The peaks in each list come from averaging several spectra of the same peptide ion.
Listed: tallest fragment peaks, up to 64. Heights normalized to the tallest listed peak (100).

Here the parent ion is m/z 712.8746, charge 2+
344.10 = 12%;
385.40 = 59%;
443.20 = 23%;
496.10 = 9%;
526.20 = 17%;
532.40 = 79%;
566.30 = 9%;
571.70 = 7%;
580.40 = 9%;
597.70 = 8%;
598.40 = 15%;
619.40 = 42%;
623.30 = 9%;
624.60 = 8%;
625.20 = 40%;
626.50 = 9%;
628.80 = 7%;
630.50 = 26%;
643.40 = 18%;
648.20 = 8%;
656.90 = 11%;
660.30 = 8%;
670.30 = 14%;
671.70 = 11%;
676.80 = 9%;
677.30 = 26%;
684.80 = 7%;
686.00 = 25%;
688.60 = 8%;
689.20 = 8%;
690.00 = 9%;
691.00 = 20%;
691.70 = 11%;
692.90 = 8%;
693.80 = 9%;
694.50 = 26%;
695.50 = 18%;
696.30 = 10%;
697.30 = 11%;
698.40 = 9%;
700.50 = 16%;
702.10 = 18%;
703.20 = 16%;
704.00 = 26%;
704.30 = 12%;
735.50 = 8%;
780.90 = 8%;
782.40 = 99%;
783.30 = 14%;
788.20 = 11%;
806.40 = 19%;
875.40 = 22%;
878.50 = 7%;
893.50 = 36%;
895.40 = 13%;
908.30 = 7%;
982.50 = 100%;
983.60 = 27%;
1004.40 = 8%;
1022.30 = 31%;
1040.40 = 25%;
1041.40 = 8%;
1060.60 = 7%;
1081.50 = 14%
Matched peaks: y(3) 385.40, y(4) 532.40, y(5) 619.40, y(6) 782.40, y(7) 895.40, y(8) 982.50, y(9) 1081.50, b(3) 344.10, b(4) 443.20, b(6) 643.40, b(7) 806.40, b(8) 893.50, y(7)-NH3 878.50, b(8)-H2O 875.40, precursor-H2O++ 704.00, y(6) isotope 783.30, y(8) isotope 983.60
Peptide: DDLVSIYSFPLR, probability 99%
Modified residues: none; Chemical formula: C66H101N15O20; Monoisotopic mass: 1423.7347 Da; Explained intensity: 50%; Cleavages seen: 7 of 11; Protein: UBP9-binding protein bun62 (bun62, Q10437); Protein positions: 385-396

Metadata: Organism of origin: Schizosaccharomyces pombe. Method used for fragmentation: CID. Fragments were measured at unit resolution, so match them within 0.5 m/z.